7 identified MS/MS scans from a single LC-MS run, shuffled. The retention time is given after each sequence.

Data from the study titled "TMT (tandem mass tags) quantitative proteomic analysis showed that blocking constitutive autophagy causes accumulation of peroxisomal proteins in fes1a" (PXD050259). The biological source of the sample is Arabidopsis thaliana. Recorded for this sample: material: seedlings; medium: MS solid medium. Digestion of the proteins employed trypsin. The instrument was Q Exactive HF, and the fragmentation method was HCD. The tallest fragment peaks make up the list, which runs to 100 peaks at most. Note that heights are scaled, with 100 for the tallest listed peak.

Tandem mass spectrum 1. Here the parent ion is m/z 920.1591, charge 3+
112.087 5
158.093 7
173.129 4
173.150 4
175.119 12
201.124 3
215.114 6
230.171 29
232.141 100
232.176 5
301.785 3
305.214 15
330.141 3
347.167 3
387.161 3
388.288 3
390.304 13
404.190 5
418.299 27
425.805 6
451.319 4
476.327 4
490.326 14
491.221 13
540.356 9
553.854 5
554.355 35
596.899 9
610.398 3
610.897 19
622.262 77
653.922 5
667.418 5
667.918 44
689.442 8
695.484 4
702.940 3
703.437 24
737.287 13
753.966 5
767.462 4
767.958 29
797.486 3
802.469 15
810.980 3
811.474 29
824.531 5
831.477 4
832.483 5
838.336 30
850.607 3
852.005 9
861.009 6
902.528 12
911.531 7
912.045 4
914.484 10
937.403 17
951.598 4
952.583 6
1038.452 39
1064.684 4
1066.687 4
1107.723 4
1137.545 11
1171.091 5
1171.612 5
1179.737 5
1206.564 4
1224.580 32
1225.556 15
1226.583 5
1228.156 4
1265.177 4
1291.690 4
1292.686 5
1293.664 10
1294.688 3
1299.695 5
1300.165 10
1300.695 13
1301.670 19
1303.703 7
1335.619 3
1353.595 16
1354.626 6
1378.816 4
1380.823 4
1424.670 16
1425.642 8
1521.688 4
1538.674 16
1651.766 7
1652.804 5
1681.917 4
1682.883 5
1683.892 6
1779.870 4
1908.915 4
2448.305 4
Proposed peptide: [TMTpro]-IK[TMTpro]EQLNAESVTVTDMSGDGR
Est. probability: 99%
Assigned peaks:
* 232.14 = y2
* 622.26 = y6
* 667.92 = b6(2+)
* 1038.45 = y10
* 554.36 = b4(2+)
* 838.34 = y8
* 767.96 = b8(2+)
* 811.47 = b9(2+)
* 418.30 = b1
* 703.44 = b7(2+)
* 610.90 = b5(2+)
* 937.40 = y9
* 1538.67 = y15
* 1353.60 = y13
* 802.47 = b9-18(2+)
* 305.21 = cleaved tag
* 490.33 = b3(2+)
* 390.30 = a1
* 737.29 = y7
* 491.22 = y5
* 902.53 = b11-18(2+)
* 175.12 = y1
* 914.48 = precursor-17(3+)
* 852.01 = b10-18(2+)
* 1651.77 = y16
* 158.09 = y1-17
* 911.53 = b11(2+)
* 425.81 = b2(2+)
* 861.01 = b10(2+)
* 215.11 = y2-17
* 404.19 = y4
* 1171.09 = y19(2+)
* 1292.69 = b19(2+)
* 112.09 = Imm-R-17
* 173.13 = VT-28 internal
* 347.17 = y3
* 201.12 = VT internal
* 330.14 = y3-17
* 387.16 = y4-17
* 850.61 = b2
Retention time: 64.8 min

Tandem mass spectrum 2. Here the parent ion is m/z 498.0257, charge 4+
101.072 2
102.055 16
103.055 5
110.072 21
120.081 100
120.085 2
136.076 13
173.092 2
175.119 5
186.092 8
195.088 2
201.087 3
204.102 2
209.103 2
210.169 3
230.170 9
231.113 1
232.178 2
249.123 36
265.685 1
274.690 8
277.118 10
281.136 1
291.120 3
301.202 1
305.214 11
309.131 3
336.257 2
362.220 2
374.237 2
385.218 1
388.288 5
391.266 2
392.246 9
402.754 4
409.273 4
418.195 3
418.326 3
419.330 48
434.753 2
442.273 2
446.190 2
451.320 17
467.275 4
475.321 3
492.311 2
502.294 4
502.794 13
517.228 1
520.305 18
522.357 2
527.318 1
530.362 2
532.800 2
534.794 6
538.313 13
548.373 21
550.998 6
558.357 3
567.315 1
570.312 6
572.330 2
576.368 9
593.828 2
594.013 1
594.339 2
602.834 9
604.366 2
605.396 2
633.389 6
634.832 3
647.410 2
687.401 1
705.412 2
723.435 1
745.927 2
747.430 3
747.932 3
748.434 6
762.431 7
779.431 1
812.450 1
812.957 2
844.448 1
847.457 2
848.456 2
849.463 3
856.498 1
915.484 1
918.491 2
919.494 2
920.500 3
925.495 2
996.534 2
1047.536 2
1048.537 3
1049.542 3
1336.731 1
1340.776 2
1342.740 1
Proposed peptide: [TMTpro]-SQLEYAHGNHPK[TMTpro]
Est. probability: 99%
Assigned peaks:
* 110.07 = Imm-H
* 548.37 = y2
* 520.31 = b2
* 451.32 = y1
* 102.06 = Imm-E
* 136.08 = Imm-Y
* 305.21 = cleaved tag
* 392.25 = b1
* 274.69 = y2(2+)
* 762.43 = b4
* 633.39 = b3
* 502.29 = b2-18
* 309.13 = HGN internal
* 492.31 = a2
* 101.07 = Imm-Q
* 605.40 = a3
* 530.36 = y2-18
* 925.50 = b5
* 446.19 = HGNH internal
* 996.53 = b6
* 532.80 = y7(2+)
* 856.50 = y5
Retention time: 23.8 min

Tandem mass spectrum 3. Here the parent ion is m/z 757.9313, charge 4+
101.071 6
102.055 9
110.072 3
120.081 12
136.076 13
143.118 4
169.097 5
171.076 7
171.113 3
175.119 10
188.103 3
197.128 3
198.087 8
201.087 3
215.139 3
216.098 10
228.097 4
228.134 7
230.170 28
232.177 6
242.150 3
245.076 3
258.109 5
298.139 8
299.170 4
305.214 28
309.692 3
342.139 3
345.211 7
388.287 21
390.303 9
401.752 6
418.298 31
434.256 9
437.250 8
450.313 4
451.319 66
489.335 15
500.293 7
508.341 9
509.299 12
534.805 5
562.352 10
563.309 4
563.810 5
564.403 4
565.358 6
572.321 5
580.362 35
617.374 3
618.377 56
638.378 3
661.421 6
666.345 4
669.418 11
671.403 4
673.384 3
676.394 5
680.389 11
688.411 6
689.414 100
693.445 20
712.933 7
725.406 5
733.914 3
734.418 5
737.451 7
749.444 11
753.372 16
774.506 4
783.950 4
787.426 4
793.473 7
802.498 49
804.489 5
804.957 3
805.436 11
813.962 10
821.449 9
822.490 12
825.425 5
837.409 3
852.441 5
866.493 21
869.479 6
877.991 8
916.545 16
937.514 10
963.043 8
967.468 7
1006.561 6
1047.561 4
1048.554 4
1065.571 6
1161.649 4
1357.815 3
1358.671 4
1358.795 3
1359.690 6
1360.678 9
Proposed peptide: [TMTpro]-IAEALNTSGLQEK[TMTpro]QDELEK[TMTpro]
Est. probability: 99%
Assigned peaks:
* 689.41 = b4
* 451.32 = y1
* 618.38 = b3
* 802.50 = b5
* 580.36 = y2
* 418.30 = b1
* 305.21 = cleaved tag
* 693.45 = y3
* 916.55 = b6
* 489.34 = b2
* 822.49 = y4
* 749.44 = y7(2+)
* 805.44 = EK[TMTpro]QD internal
* 216.10 = NT internal
* 562.35 = y2-18
* 937.51 = y5
* 813.96 = y8(2+)
* 102.06 = Imm-E
* 390.30 = a1
* 877.99 = y9(2+)
* 963.04 = y11(2+)
* 198.09 = NT-18 internal
* 228.13 = LN internal
* 869.48 = y9-17(2+)
* 101.07 = Imm-Q
* 1065.57 = y6
* 661.42 = a4
* 1006.56 = y12(2+)
* 676.39 = K[TMTpro]QD internal
* 258.11 = QE internal
* 143.12 = GL-28 internal
* 774.51 = a5
* 1048.55 = y6-17
* 1161.65 = b9
* 1047.56 = y6-18
* 299.17 = ALN internal
* 671.40 = b4-18
* 201.09 = AE internal
* 188.10 = NT-28 internal
* 171.11 = GL internal
* 245.08 = DE internal
* 804.96 = y8-18(2+)
* 242.15 = LQ internal
Retention time: 73.3 min

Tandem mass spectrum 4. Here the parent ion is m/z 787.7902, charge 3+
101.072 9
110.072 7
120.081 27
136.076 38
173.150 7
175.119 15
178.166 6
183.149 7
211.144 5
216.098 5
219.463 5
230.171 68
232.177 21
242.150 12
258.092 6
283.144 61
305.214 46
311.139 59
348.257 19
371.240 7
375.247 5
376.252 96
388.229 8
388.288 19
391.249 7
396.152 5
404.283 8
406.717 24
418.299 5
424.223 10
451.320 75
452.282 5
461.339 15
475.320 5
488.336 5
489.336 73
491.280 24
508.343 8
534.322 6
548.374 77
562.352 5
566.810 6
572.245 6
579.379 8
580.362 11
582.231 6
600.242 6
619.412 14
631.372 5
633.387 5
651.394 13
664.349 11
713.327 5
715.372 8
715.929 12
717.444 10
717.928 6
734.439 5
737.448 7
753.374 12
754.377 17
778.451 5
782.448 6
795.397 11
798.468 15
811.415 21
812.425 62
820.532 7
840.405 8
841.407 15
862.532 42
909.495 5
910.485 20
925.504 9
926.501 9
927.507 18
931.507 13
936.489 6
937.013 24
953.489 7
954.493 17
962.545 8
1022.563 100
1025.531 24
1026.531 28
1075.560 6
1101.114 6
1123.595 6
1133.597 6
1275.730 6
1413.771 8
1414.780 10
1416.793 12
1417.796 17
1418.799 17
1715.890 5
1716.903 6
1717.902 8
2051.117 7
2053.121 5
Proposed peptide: [TMTpro]-AIPTEDAK[TMTpro]EFAEK[TMTpro]
Est. probability: 99%
Assigned peaks:
* 376.25 = b1
* 451.32 = y1
* 489.34 = b2
* 305.21 = cleaved tag
* 120.08 = Imm-F
* 937.01 = y11(2+)
* 910.49 = y5-17
* 348.26 = a1
* 927.51 = y5
* 461.34 = a2
* 798.47 = y4
* 931.51 = b6
* 651.39 = y3
* 715.93 = y7(2+)
* 580.36 = y2
* 782.45 = b9(2+)
* 717.93 = b8(2+)
* 633.39 = y3-18
* 909.50 = y5-18
* 562.35 = y2-18
Another precursor seems to contribute: [TMTpro]-ADFDSLAPK[TMTpro] [z=2] - b2 491.28, y2 548.37, y3 619.41, b4 753.37, b5 840.41, b6 953.49
Retention time: 60.0 min

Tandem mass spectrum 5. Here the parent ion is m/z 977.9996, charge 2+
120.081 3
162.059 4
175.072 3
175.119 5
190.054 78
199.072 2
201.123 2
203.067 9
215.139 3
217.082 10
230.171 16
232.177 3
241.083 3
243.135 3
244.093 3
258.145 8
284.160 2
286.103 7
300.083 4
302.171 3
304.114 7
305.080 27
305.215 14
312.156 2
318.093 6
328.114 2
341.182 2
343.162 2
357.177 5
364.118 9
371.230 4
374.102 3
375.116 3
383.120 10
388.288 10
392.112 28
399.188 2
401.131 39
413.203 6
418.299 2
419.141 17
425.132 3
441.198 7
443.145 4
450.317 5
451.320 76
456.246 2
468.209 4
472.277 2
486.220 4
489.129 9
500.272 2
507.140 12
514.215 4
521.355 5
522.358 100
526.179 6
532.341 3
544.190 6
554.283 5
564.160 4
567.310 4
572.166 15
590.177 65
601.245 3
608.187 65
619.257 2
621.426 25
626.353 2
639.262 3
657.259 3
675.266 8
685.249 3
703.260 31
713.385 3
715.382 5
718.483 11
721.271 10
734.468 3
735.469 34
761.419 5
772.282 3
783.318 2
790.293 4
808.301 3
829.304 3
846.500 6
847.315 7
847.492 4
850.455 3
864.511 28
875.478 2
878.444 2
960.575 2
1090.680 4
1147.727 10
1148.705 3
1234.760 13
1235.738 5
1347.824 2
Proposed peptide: [Acetyl]-M[Oxidation]DSDTLSGLLENVAK[TMTpro]
Est. probability: 99%
Assigned peaks:
* 522.36 = y2
* 190.05 = b1
* 451.32 = y1
* 590.18 = b5-18
* 608.19 = b5
* 735.47 = y4
* 703.26 = b6-18
* 392.11 = b3
* 864.51 = y5
* 305.08 = b2
* 621.43 = y3
* 419.14 = DSDT internal
* 305.22 = cleaved tag
* 507.14 = b4
* 721.27 = b6
* 217.08 = DT internal
* 364.12 = a3
* 203.07 = DS internal
* 489.13 = b4-18
* 258.15 = LSG internal
* 286.10 = SDT-18 internal
* 304.11 = SDT internal
* 847.32 = b8-18
* 544.19 = b5-64
* 318.09 = DSD internal
* 846.50 = y5-18
* 357.18 = LEN internal
* 790.29 = b7-18
* 300.08 = DSD-18 internal
* 1090.68 = y7
* 443.15 = b4-64
* 162.06 = a1
* 847.49 = y5-17
* 371.23 = LSGL internal
* 215.14 = TL internal
* 243.14 = LE internal
* 374.10 = b3-18
* 241.08 = b2-64
* 175.07 = DS-28 internal
* 302.17 = TLS internal
* 808.30 = b7
* 244.09 = EN internal
* 328.11 = b3-64
* 199.07 = DT-18 internal
* 343.16 = ENV internal
* 284.16 = TLS-18 internal
* 201.12 = LS internal
* 456.25 = LENV internal
* 1347.82 = y10
* 960.58 = y6-17
Retention time: 78.9 min

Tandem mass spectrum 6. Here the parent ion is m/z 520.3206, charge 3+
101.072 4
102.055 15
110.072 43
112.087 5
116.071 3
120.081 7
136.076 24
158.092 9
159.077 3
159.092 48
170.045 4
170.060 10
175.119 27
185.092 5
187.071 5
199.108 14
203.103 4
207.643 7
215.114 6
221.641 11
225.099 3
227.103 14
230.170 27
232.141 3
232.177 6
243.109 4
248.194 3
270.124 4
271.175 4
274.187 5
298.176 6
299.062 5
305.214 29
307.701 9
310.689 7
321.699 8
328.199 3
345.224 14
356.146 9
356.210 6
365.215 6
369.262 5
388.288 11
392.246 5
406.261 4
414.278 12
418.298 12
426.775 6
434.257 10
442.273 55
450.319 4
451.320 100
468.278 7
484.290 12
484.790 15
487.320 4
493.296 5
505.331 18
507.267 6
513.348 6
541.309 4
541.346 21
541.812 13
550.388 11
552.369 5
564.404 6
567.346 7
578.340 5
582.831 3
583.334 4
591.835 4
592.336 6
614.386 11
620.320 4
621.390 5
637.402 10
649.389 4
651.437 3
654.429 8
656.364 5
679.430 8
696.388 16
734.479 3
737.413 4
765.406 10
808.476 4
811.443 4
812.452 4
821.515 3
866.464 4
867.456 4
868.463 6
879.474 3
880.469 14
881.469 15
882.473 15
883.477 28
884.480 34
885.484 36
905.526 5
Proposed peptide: [TMTpro]-HVLPEEVK[TMTpro]
Est. probability: 99%
Assigned peaks:
* 451.32 = y1
* 442.27 = b1
* 110.07 = Imm-H
* 305.21 = cleaved tag
* 541.35 = b2
* 102.06 = Imm-E
* 414.28 = a1
* 550.39 = y2
* 221.64 = b1(2+)
* 356.15 = PEE internal
* 679.43 = y3
* 654.43 = b3
* 513.35 = a2
* 905.53 = y5
* 808.48 = y4
* 271.18 = b2(2+)
Retention time: 41.6 min

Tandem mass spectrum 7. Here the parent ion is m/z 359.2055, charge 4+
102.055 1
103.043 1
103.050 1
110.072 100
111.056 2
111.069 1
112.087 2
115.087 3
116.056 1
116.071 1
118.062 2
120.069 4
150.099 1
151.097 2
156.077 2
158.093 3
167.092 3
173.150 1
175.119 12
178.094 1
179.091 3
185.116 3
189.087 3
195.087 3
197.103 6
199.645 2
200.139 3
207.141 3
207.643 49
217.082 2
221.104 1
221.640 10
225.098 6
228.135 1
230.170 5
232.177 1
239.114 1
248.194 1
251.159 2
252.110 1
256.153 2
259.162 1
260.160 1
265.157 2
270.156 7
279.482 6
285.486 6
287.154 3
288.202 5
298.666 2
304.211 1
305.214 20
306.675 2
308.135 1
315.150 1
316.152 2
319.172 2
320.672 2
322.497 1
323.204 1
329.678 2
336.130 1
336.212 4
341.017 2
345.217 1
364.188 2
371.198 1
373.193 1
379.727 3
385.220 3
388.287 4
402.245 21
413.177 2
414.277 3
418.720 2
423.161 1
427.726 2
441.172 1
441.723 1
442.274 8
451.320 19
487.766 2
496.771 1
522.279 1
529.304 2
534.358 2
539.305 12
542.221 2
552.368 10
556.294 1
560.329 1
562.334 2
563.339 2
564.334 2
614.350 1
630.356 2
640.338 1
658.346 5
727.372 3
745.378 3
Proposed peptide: [TMTpro]-HSESHTK[TMTpro]
Est. probability: 99%
Assigned peaks:
* 110.07 = Imm-H
* 305.21 = cleaved tag
* 451.32 = y1
* 552.37 = y2
* 221.64 = b1(2+)
* 442.27 = b1
* 225.10 = SH internal
* 197.10 = SH-28 internal
* 658.35 = b3
* 336.21 = y3-18(2+)
* 414.28 = a1
* 727.37 = b4-18
* 745.38 = b4
* 189.09 = SE-28 internal
* 379.73 = y4-18(2+)
* 265.16 = b2(2+)
* 320.67 = b3-18(2+)
* 364.19 = b4-18(2+)
* 256.15 = b2-18(2+)
* 329.68 = b3(2+)
* 529.30 = b2
* 630.36 = a3
* 217.08 = SE internal
* 534.36 = y2-18
* 487.77 = y6-18(2+)
* 345.22 = y3(2+)
* 239.11 = HT internal
* 441.17 = SESH internal
* 373.19 = b4(2+)
* 496.77 = y6(2+)
* 441.72 = b5(2+)
* 640.34 = b3-18
* 102.06 = Imm-E
* 221.10 = HT-18 internal
Retention time: 10.2 min